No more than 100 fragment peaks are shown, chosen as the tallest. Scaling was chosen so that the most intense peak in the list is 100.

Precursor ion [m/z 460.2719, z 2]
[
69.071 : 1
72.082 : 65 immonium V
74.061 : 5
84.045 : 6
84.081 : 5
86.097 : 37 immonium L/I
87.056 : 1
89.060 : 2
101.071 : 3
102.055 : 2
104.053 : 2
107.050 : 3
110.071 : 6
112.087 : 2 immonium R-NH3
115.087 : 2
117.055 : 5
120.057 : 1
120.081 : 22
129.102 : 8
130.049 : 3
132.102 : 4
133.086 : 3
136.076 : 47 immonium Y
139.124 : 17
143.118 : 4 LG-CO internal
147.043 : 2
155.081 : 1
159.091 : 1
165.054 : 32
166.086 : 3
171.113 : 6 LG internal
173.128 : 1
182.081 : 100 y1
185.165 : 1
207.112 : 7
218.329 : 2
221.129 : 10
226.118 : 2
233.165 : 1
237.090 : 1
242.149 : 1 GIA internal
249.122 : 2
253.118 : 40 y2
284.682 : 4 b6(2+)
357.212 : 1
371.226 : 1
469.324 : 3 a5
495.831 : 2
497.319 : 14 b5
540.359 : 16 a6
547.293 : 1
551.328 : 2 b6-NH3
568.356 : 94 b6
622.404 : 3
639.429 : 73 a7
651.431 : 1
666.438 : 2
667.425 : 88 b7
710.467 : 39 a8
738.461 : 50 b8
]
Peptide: RLGGIAVAY
Certainty: 99%
PTMs: none; Calculated mass: 918.5287 Da; Bond coverage: 4 of 8; Taxon: Homo sapiens; Observed mass: 918.529 Da; Order taken from the database: R1-I5

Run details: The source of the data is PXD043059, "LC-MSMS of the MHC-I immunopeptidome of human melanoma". Sample source (organism): Homo sapiens. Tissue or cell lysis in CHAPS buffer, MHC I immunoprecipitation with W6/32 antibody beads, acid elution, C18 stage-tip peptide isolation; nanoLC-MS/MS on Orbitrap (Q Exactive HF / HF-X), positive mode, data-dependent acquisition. Experimental condition: extract: MHC class I immunoprecipitated peptides. Take into account that no protease digestion was applied to these peptides.